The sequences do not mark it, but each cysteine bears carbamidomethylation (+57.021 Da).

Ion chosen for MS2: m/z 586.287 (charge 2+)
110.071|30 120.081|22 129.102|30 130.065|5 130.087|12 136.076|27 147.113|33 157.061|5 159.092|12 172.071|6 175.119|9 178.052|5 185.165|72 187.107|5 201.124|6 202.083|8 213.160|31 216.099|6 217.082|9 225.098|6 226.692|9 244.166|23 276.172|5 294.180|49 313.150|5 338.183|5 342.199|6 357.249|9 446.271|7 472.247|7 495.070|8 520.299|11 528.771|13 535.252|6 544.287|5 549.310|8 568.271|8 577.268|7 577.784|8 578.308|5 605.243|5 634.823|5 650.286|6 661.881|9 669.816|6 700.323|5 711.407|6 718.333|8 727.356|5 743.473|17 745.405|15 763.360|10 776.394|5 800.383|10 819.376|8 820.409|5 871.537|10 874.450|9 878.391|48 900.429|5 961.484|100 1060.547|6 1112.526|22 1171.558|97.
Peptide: KYNEDLDFK
Posterior probability: 99%
Formula: C53H78N12O18; Calculated monoisotopic mass: 1170.5557 Da; Bond coverage: 5 of 8; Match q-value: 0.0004; Order not fixed by the main ion series: K1-E4
Labelled peaks:
ion	m/z
F immonium	120.081
y_1-H2O	129.102
y_1-NH3	130.087
Y immonium	136.076
y_1	147.113
y_2-H2O	276.172
y_2	294.180
b_4	535.252
b_5	650.286
b_6	763.360
b_7	878.391
parent	1171.558

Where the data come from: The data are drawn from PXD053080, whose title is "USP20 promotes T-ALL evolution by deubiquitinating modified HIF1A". The sample derives from Homo sapiens. Experimental condition: material: cell lysate immunoprecipitate; genotype: USP20-Flag overexpression; treatment: anti-Flag (USP20-Flag) pull-down. Digestion enzyme: trypsin. Recorded on Orbitrap Exploris 480. The software merged each recognised isotope cluster into one peak at charge 1.